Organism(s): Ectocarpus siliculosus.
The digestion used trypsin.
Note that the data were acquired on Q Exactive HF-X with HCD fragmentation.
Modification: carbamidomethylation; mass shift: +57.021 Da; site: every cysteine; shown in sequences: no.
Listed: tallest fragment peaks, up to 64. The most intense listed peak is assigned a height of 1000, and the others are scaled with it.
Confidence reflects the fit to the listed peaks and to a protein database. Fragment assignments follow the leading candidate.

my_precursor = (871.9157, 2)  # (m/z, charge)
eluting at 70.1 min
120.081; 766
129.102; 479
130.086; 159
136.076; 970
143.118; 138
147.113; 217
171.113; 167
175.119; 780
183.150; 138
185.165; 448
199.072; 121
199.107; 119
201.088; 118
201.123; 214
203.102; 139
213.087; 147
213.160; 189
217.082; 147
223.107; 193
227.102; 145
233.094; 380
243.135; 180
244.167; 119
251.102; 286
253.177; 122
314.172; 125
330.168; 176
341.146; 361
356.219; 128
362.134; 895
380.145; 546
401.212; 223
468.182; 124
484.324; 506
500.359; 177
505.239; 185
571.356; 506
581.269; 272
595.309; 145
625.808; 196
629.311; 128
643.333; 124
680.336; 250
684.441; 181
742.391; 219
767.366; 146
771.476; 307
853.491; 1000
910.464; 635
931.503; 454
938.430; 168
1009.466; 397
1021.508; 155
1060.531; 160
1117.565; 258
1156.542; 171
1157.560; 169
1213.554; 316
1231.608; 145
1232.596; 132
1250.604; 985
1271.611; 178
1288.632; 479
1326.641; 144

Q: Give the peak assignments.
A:
1250.604  y11
136.076  immonium Y
362.134  b3-H2O
120.081  immonium F
910.464  y8
380.145  b3
129.102  y1-H2O
233.094  b2-H2O
341.146  PDQ internal
251.102  b2
147.113  y1
625.808  y11 2+
223.107  a2
330.168  SEL internal
130.086  y1-NH3
1021.508  y9-NH3
595.309  y5
1232.596  y11-H2O

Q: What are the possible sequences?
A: YSELPDQPAFFEATK, 99%